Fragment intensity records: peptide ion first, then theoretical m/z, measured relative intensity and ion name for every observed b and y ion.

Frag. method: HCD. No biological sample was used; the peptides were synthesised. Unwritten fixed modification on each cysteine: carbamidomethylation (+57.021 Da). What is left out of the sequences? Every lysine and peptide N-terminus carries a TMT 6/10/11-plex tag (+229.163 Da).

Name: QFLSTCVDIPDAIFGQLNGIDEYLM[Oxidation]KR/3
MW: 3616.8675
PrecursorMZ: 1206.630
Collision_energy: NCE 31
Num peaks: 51
120.081 2 imm(F)
175.119 12 y1
266.692 1 y2^2
340.210 2 y3^2
358.229 28 b1
396.752 1 y4^2
478.283 10 y5^2
505.297 23 b2
532.377 4 y2
542.805 52 y6^2
600.318 4 y7^2
618.381 34 b3
656.860 2 y8^2
679.412 4 y3
685.371 8 y9^2
705.413 20 b4
742.392 8 y10^2
792.496 2 y4
798.935 8 y11^2
806.461 16 b5
862.964 4 y12^2
891.474 13 y13^2
955.560 3 y5
965.009 19 y14^2
966.492 15 b6
1021.551 7 y15^2
1057.069 42 y16^2
1065.560 17 b7
1084.602 8 y6
1114.583 3 y17^2
1163.109 44 y18^2
1180.587 98 b8
1199.629 9 y7
1219.651 36 y19^2
1277.165 8 y20^2
1293.671 100 b9
1312.713 2 y8
1326.699 5 y21^2
1369.735 7 y9
1457.238 4 y23^2
1483.778 11 y10
1500.754 9 y24^2
1505.751 18 b11
1557.296 5 y25^2
1576.788 6 b12
1596.862 5 y11
1630.830 5 y26^2
1722.385 2 b26^2
1781.942 4 y13
1836.940 2 b14
1929.010 3 y14

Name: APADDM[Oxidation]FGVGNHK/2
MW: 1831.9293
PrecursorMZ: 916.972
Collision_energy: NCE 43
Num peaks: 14
301.207 100 b1
376.276 59 y1
398.260 7 b2
420.748 1 y6^2
469.297 8 b3
513.335 40 y2
584.324 29 b4
627.378 17 y3
684.399 29 y4
699.351 37 b5
783.467 6 y5
840.489 14 y6
846.386 1 b6
987.557 7 y7

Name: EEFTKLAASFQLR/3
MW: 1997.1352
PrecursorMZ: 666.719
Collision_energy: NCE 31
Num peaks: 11
175.119 100 y1
359.213 75 b1
547.318 50 b5^2
603.860 50 b6^2
674.897 50 b8^2
718.414 25 b9^2
755.951 25 y11^2
792.436 50 y7
820.472 25 y12^2
855.977 75 b11^2
912.519 50 b12^2

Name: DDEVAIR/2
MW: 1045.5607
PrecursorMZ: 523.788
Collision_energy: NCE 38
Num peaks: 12
175.119 100 y1
288.203 6 y2
345.197 15 b1
359.240 8 y3
458.309 24 y4
460.224 46 b2
587.351 41 y5
589.267 56 b3
688.335 55 b4
702.378 29 y6
759.372 92 b5
872.456 18 b6